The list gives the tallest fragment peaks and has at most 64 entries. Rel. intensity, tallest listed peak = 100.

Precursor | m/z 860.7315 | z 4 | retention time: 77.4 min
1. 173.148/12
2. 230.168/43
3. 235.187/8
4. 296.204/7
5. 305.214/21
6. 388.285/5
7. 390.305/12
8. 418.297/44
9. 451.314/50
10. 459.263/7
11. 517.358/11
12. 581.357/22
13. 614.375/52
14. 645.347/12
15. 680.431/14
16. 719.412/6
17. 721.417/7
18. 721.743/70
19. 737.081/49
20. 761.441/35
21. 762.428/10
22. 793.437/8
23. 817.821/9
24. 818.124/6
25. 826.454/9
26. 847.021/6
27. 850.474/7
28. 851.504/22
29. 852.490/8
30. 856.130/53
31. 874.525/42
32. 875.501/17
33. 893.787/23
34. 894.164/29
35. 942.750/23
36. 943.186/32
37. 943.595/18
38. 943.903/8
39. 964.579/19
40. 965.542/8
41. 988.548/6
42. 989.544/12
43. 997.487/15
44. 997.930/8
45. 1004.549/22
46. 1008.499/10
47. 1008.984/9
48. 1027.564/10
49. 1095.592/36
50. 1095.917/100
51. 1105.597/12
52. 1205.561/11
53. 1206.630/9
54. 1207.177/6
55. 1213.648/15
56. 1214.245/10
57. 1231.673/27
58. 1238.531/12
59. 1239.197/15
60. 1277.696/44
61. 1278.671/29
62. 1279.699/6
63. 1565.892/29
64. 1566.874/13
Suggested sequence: [TMTpro]-IYVGNLPTDVREK[TMTpro]DLEDLFYK[TMTpro]
Match probability: 99%
Mods: a TMTpro tag on the N-terminus, a TMTpro tag on K13 and a TMTpro tag on K21
Molecular formula: C140[13C]21H254N30[15N]6O45
Mass error: -7.3 ppm
Backbone bonds with an ion: 12 of 20
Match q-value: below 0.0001
Protein's organism: Homo sapiens
Precursor neutral mass: 3438.897 Da
Order not fixed by the main ion series: G4-N5, P7-D9, V10-D14, L15-E16
Interpreted peaks: y_12^3 (721.743); b_17^3 (856.130); y_2 (614.375); y_1 (451.314); b_14^3 (737.081); b_1 (418.297); b_9 (1277.696); y_4 (874.525); y_3 (761.441); y_7 (1231.673); b_5 (851.504); b_2 (581.357); whole tag (305.214); b_6 (964.579); y_7-H2O (1213.648); b_3 (680.431); y_5 (989.544); a_1 (390.305)

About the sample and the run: The study's record names Homo sapiens and Bos taurus. Recorded for this sample: strain: Expi293; material: cell line tryptic peptides; treatment: Tris quench. enzyme=trypsin. Instrument and fragmentation method: Orbitrap Ascend, HCD.